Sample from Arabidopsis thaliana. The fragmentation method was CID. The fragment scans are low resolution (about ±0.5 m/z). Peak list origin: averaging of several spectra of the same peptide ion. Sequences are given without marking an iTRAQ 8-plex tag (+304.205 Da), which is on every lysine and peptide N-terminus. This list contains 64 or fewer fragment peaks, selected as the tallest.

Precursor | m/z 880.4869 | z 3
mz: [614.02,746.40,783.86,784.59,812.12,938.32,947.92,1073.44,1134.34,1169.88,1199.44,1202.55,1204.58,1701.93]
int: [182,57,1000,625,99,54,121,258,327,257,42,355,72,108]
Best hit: KSDGTQVLEISQEELAQR
ID confidence: 0.60
Other candidates: something else 0.40
Fragment annotation:
mz,ion
783.86,b9++
947.92,b12++
1073.44,y9
1202.55,y10